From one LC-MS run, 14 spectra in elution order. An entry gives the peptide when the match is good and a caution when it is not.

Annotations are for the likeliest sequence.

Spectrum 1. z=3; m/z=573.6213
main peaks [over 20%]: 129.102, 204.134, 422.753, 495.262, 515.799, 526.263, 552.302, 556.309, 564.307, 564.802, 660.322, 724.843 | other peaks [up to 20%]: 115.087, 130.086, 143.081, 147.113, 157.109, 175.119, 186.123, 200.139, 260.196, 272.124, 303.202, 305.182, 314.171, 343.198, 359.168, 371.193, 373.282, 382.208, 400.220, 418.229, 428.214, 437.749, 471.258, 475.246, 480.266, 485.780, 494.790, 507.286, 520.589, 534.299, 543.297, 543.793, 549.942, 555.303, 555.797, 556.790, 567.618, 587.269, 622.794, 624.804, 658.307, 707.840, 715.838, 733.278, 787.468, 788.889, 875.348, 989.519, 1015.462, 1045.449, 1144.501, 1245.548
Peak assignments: y1 +K (147.113), y2 +G (204.134), y3 +T (305.182), y9++ (422.753), y10++ +D (480.266), y12++ +C(+71.04)D (624.804), y13++ +A (660.322), y14++ +E (724.843), y15++ +K (788.889), y15+++ (526.263), y16+++ +A (549.942), b2 +AA (143.081), b4 +KE (400.220), b5 +A (471.258), b8 +C(+71.04)DD (875.348), b12++ (622.794), b13++ +A (658.307), b14++ +V (707.840), y1-H2O (129.102), y1-NH3 (130.086), y2-H2O (186.123), y14-H2O++ (715.838), b4-H2O (382.208), a2 (115.087), precursor-H2O+++ (567.618)
Top hit: AAKEAC(+71.04)DDGRGVAVTGK
Confidence in the match: moderate, 75%

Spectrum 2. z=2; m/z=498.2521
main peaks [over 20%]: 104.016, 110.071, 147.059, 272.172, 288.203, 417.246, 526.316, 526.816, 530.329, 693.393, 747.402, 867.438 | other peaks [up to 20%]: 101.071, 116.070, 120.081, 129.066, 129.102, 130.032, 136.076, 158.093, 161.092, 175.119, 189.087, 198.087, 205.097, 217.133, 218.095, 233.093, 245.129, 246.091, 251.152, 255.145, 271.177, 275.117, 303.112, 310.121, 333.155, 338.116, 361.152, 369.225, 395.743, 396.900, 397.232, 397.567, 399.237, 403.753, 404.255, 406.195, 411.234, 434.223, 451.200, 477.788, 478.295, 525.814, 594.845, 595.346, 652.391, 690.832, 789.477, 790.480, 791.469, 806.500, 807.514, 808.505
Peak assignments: y1 +R (175.119), y2 +I (288.203), y3 +E (417.246), y4 +I (530.329), y5 +Y (693.393), y6 +C(+71.04) (867.438), y6++ (434.223), b2 +GA (129.066), b3 +C(+71.04) (303.112), y1-NH3 (158.093), y2-NH3 (271.177), y3-H2O (399.237), a2 (101.071), a3 (275.117), int. AC(+71.04)-CO (218.095), int. AC(+71.04) (246.091), int. C(+71.04)Y-CO (310.121), int. C(+71.04)Y (338.116), int. YIE (406.195), int. C(+71.04)YI (451.200), immonium Y (136.076)
Top hit: GAC(+71.04)YIEIR
Confidence in the match: high, 90%
Calculated mass: 994.4906 Da
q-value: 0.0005
Source protein: TPR repeat-containing protein (Amuc_0316, B2UMV2)
Position in protein: 88-95
Taxon: Akkermansia muciniphila

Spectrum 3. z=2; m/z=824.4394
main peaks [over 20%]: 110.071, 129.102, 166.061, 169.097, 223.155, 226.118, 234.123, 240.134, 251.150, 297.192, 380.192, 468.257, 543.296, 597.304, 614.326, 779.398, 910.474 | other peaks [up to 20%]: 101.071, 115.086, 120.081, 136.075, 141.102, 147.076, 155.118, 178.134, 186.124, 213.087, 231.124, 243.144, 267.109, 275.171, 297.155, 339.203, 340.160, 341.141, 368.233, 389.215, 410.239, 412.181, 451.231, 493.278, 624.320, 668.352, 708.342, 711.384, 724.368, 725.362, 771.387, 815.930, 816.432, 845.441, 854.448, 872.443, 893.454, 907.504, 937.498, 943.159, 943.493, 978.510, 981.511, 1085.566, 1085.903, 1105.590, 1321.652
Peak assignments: none
Top hit: no peptide assigned

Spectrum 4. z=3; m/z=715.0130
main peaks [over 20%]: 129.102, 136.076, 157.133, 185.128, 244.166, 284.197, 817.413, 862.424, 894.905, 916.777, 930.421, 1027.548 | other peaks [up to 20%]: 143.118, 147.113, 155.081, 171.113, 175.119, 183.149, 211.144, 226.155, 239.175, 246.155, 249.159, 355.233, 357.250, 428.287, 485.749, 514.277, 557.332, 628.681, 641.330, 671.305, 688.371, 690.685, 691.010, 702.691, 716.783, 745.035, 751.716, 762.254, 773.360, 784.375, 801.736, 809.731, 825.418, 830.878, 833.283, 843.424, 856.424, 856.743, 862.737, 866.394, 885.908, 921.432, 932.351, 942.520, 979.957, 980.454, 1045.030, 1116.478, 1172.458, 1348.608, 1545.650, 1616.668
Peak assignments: y1 +K (147.113), y2 +P (244.166), y3 +L (357.250), y4 +A (428.287), y5 +E (557.332), y14++ (773.360), y15++ +D (830.878), y16++ +A (866.394), y17++ +G (894.905), y18++ +A (930.421), y19++ +V (979.957), b2 +AL (185.128), b3 +V (284.197), b4 +A (355.233), y1-H2O (129.102), y2-H2O (226.155), y17-H2O++ (885.908), a2 (157.133), int. VA-CO (143.118), int. VA (171.113), int. PL-CO (183.149), int. PL (211.144), y19++ isotope (980.454)
Top hit: ALVAGADCKCGEPLE(-18.01)M(+15.99)EALPK
Confidence in the match: very low, 35%
Competing matches: ALVAGADCKCGE(-18.01)PLEM(+15.99)EALPK (very low, 35%); ALVAGADCKCGEP(+15.99)LE(-18.01)MEALPK (very low, 5%)
Same sequence; the site is what is uncertain.

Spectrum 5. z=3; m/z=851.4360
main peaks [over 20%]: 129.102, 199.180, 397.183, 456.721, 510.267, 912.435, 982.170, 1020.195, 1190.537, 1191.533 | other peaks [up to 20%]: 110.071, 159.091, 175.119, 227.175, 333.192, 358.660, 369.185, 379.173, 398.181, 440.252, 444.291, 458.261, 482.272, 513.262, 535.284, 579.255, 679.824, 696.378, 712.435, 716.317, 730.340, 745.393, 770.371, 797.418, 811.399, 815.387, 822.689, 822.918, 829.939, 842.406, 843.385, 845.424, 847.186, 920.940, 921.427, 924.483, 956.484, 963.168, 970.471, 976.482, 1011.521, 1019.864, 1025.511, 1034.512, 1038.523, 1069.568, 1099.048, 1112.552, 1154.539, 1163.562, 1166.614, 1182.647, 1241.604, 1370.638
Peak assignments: y1 +R (175.119), y4 +C(+71.04)TE (579.255), y5 +H (716.317), y5++ (358.660), y6 +V (815.387), y7 +P (912.435), y7++ (456.721), y8 +L (1025.511), y8++ (513.262), y9 +S (1112.552), y10 +E (1241.604), y11 +E (1370.638), y15++ (920.940), y16++ +V (970.471), y17++ +K (1034.512), y18++ +E (1099.048), y19++ +E (1163.562), b2 +LI (227.175), b6 (712.435), b9 +NGW (1069.568), b9++ (535.284), b10 +I (1182.647), y19-H2O++ (1154.539), a2 (199.180), precursor-H2O+++ (845.424), immonium H (110.071), immonium W (159.091)
Top hit: LIEEKVNGWIEESLPVHC(+71.04)TER
Confidence in the match: moderate, 70%

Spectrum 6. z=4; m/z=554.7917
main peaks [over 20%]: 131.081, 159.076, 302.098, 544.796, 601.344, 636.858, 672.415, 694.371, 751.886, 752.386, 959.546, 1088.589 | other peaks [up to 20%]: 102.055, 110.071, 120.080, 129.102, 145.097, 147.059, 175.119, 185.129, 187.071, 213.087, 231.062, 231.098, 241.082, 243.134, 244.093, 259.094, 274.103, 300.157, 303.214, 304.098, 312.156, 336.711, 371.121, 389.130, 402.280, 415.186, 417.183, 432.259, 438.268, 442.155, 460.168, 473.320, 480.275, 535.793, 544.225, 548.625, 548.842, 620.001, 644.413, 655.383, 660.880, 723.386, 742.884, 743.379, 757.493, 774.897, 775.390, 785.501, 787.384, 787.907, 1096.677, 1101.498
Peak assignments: y1 +R (175.119), y3 +KE (432.259), y5 +VI (644.413), y6 +L (757.493), y9 +PEI (1096.677), y9++ (548.842), y11++ +HS (660.880), y15+++ (620.001), b2 +EE (259.094), b2-H2O (241.082), a1 (102.055), a2 (231.098), immonium H (110.071), immonium F (120.080)
Top hit: EEVNEFFHSPEILVIKER via the M+1 peak
Confidence in the match: high, 90%
Calculated mass: 2214.1321 Da
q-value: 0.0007
Source protein: Class II aldolase/adducin family protein (Amuc_1829, B2UN36)
Position in protein: 27-44
Taxon: Akkermansia muciniphila

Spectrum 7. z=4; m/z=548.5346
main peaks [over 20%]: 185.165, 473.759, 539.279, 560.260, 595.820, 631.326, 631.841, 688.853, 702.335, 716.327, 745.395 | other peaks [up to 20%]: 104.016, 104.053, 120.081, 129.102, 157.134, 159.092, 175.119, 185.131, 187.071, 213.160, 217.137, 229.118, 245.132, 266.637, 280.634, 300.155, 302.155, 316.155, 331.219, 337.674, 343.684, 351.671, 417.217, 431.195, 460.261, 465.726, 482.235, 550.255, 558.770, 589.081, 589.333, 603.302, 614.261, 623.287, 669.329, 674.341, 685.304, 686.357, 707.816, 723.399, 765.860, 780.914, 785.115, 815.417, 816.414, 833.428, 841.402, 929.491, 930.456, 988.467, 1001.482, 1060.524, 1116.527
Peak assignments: y1 +R (175.119), y2 +R (331.219), y3 +E (460.261), y5 +PE (686.357), y5++ (343.684), y6 +F (833.428), y6++ (417.217), y7++ +I (473.759), y8++ +M (539.279), y9++ +L (595.820), y11++ +DA (688.853), y12++ +L (745.395), y13++ +A (780.914), b4 (560.260), b4++ (280.634), b5++ +A (316.155), b6 +A (702.335), b6++ (351.671), b7 +L (815.417), b8++ +D (465.726), b9 +A (1001.482), y5-NH3 (669.329), y7-NH3 (929.491), y8-NH3 (1060.524), b6-NH3 (685.304), a6 (674.341), int. DA (187.071), int. LM-CO (217.137), int. LD (229.118), int. LM (245.132), int. ALD (300.155), int. DALM (431.195), immonium M (104.053), immonium F (120.081)
Top hit: C(+71.04)RTQAALDALMIFPEERR
Confidence in the match: moderate, 70%

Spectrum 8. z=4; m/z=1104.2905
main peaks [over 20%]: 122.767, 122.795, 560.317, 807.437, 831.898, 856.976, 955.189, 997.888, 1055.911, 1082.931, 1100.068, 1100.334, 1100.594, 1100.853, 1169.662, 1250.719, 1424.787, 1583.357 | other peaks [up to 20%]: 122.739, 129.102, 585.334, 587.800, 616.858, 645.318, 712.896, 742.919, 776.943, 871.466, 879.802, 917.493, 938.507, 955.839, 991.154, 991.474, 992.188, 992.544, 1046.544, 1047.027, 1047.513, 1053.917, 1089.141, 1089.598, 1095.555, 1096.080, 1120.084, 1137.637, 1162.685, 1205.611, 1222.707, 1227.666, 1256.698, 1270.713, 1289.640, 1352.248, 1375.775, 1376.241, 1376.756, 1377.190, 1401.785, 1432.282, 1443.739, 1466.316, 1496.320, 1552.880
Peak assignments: y11++ (587.800), y12 +N(+0.98) (1289.640), y12++ (645.318), y15++ +PFE (831.898), y27+++ (991.154), b12 (1443.739)
Top hit: FEVPSRLEKIEDPNDANHLTFVAEPFEN(+0.98)GYGHTLGNSLR
Confidence in the match: very low, 30%

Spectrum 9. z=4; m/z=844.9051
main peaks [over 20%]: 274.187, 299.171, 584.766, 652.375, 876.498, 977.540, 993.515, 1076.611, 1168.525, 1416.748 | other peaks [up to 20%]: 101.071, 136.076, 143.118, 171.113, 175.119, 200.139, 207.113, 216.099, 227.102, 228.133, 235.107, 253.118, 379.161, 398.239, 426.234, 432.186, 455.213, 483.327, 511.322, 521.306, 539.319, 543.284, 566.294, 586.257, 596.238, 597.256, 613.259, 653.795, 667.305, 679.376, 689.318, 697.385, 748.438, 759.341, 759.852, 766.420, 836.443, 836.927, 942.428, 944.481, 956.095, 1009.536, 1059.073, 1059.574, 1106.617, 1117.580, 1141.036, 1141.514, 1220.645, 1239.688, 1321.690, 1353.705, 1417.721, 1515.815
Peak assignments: y1 +R (175.119), y7 (942.428), y9 +PE (1168.525), y9++ (584.766), y25+++ (956.095), b2 +GI (171.113), b3 +Q (299.171), b4 +V (398.239), b5 +L (511.322), b18++ (944.481), a2 (143.118), a5 (483.327), immonium Q (101.071), immonium Y (136.076)
Top hit: GIQVLPEVEMPGHNMALAASYPEFCC(+71.04)NTKR
Confidence in the match: very low, 35%

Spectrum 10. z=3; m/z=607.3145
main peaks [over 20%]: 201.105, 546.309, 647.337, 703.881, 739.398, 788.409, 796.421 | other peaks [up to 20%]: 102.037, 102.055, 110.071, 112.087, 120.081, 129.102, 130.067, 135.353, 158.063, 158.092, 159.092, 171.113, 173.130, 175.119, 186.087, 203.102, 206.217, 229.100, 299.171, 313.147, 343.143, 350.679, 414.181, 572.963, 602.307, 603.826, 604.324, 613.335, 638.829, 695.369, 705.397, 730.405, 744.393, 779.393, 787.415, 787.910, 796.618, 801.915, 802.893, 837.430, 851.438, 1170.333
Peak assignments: y1 +R (175.119), y8++ (546.309), y9++ +D (603.826), y10++ +S (647.337), y11++ +L (703.881), y12++ +A (739.398), y13++ +N (796.421), b2 +(+26.02)-CV (229.100), b3 +N (343.143), b4 +A (414.181), y1-NH3 (158.092), y10-NH3++ (638.829), y11-NH3++ (695.369), y13-H2O++ (787.415), y13-NH3++ (787.910), a1 (102.037), a2 (201.105), int. NA (186.087), int. NAL (299.171), immonium E (102.055), immonium R-NH3 (112.087), immonium F (120.081), immonium W (159.092), y9++ isotope (604.324), y13-NH3++ isotope (788.409)
Top hit: (+26.02)-CVNALSDWFKAEVRR
Confidence in the match: high, 85%
Calculated mass: 1818.9199 Da
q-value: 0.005
Source protein: DNA gyrase subunit B (gyrB, B2URM5)
Position in protein: 137-151
Taxon: Akkermansia muciniphila

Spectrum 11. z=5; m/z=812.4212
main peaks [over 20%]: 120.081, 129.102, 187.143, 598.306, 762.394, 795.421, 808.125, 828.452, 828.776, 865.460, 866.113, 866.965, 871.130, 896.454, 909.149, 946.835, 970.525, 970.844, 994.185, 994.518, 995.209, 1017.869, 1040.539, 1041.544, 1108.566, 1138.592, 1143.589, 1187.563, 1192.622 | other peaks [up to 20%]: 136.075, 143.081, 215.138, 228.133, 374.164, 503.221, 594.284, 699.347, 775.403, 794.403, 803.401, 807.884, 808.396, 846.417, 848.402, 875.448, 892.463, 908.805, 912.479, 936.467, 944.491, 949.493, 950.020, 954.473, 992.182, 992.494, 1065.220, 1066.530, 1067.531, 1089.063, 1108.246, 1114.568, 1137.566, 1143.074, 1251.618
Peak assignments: y17++ (949.493), y20++ +SDK (1114.568), y21++ +G (1143.074), y21+++ (762.394), y22++ +V (1192.622), y22+++ (795.421), y23+++ +V (828.452), y24+++ +Q (871.130), y26+++ +NI (946.835), y27+++ +A (970.525), y28+++ +A (994.185), y29+++ +A (1017.869), y30+++ +A (1041.544), y31+++ +A (1065.220), y32+++ +E (1108.246), b4 (374.164), b34+++ (1138.592), y16-NH3++ (912.479), b5-H2O (503.221), b24-H2O++ (1143.589), int. AA (143.081), int. TL-CO (187.143), int. TL (215.138), int. NI (228.133), immonium F (120.081), immonium Y (136.075), y28+++ isotope (994.518)
Top hit: SANTFTLEAAAAANIQVVGSDKGSQAVHDLIVAYQANRR via the M+1 peak
Confidence in the match: low, 40%
Competing matches: SANTFTLEAAAAAN(+0.98)IQVVGSDKGSQAVHDLIVAYQANRR (very low, 30%); SANTFTLEAAAAANIQ(+0.98)VVGSDKGSQAVHDLIVAYQANRR (very low, 15%)
Source protein: Large ribosomal subunit protein uL4 (rplD, B2UMT9)
Position in protein: 2-40
Taxon: Akkermansia muciniphila

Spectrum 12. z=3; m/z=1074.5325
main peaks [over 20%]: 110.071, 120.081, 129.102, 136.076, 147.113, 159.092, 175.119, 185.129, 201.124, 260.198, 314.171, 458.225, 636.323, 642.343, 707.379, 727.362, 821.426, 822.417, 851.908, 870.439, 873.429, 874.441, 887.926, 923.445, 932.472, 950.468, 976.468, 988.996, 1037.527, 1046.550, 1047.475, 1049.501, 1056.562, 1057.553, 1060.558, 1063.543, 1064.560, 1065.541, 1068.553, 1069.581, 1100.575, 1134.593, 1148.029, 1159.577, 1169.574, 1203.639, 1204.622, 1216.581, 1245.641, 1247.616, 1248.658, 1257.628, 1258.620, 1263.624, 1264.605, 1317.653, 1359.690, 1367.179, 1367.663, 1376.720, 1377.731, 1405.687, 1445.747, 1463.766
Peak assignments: y1 +K (147.113), y2 +L (260.198), y7 (707.379), y8 +N (821.426), y9 +E (950.468), y10 +L (1063.543), y11 +A (1134.593), y12 +E (1263.624), y13 +I (1376.720), b7 (873.429), b9 +CA (1047.475), b11 +PI (1257.628), b15++ (851.908), y1-H2O (129.102), y13-NH3 (1359.690), y18-NH3++ (923.445), int. AIE (314.171), immonium H (110.071), immonium Y (136.076), y13 isotope (1377.731)
Top hit: IHQYSMLCAPITSQEAAIEALENGTSAMLK via the M+1 peak
Confidence in the match: high, 90%
Calculated mass: 3219.5614 Da
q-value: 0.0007
Source protein: Aminotransferase (Amuc_1771, B2UMN3)
Position in protein: 264-293
Taxon: Akkermansia muciniphila

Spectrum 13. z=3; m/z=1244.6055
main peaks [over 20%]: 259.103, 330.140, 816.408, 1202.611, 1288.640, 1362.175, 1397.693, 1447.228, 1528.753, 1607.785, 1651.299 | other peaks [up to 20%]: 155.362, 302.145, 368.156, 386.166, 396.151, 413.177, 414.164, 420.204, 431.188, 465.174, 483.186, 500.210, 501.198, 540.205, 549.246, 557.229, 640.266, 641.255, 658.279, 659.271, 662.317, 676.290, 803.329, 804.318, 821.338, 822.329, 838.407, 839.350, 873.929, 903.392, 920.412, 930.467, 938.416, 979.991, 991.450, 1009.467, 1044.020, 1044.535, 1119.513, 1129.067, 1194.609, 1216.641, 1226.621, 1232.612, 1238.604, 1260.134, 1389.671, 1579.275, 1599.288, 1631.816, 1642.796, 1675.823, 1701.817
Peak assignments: y3 +AC(+71.04)R (420.204), y4 +E (549.246), y5 +I (662.317), y9 (1119.513), y10 +I (1232.612), y13 +RGW (1631.816), y13++ (816.408), y14++ +D (873.929), y15++ +L (930.467), y16++ +V (979.991), y17++ +Q (1044.020), y20++ +FGL (1202.611), y21++ +D (1260.134), y22++ +G (1288.640), y23++ +F (1362.175), y24++ +A (1397.693), y25++ +V (1447.228), y26++ +Y (1528.753), y27++ +T (1579.275), y28++ +G (1607.785), y29++ +S (1651.299), y30++ +T (1701.817), b3 +SGN (259.103), b4 +A (330.140), b5 +T (431.188), b8 +SGT (676.290), b9 +Y (839.350), b10 +V (938.416), b11 +A (1009.467), b22++ (1129.067), y28-NH3++ (1599.288), y29-NH3++ (1642.796), b5-H2O (413.177), b5-NH3 (414.164), b6-H2O (500.210), b6-NH3 (501.198), b7-H2O (557.229), b8-H2O (658.279), b8-NH3 (659.271), b9-H2O (821.338), b9-NH3 (822.329), b10-H2O (920.412), b11-H2O (991.450), a4 (302.145), precursor-H2O+++ (1238.604)
Top hit: SGNATSGTYVAFGDFGLQVLDRGWITNNQIEAC(+71.04)R
Confidence in the match: moderate, 70%

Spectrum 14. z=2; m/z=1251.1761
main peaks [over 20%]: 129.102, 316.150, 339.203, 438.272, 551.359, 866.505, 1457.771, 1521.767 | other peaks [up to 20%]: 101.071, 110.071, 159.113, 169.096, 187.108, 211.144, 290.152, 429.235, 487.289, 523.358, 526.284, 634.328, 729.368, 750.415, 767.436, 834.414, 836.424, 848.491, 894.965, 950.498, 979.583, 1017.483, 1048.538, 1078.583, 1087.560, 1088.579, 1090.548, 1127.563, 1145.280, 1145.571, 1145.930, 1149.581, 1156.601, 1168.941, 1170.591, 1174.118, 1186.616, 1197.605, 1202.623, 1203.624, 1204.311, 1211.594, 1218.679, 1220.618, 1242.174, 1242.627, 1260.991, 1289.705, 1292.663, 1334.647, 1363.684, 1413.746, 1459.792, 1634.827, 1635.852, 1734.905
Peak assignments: y5 (487.289), y6 +M(+15.99) (634.328), y8 +TT (836.424), y11 +EAL (1149.581), y12 +A (1220.618), y15 +PGF (1521.767), y16 +I (1634.827), b2 +SV (187.108), b3 +E (316.150), b4 +L (429.235), b5 +P (526.284), b7 +LQ (767.436), b8 +V (866.505), b9 +I (979.583), y1-H2O (129.102), y12-H2O (1202.623), y15-CH4SO (1457.771), b2-H2O (169.096), b7-NH3 (750.415), b8-H2O (848.491), a2 (159.113), precursor-CH4SO++ (1218.679), precursor-NH3++ (1242.174), int. PLQ (339.203), int. PLQV (438.272), int. PLQVI (551.359), immonium Q (101.071), y12-H2O isotope (1203.624)
Top hit: SVELPLQVIPGFAEALTTM(+15.99)PVGSK via the M+1 peak
Confidence in the match: very high, 99%
Calculated mass: 2499.3295 Da
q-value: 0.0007
Source protein: Peptidyl-prolyl cis-trans isomerase (Amuc_1282, B2URM2)
Position in protein: 189-212
Taxon: Akkermansia muciniphila

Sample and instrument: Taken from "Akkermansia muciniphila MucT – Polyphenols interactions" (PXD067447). Sample organism: Akkermansia muciniphila ATCC BAA-835. Experimental condition: strain: MucT (ATCC BAA-835); material: cells; medium: basal medium; treatment: vehicle control; time: 21 h. The protease here was trypsin. Note that the data were acquired on Orbitrap Exploris 480 with HCD fragmentation.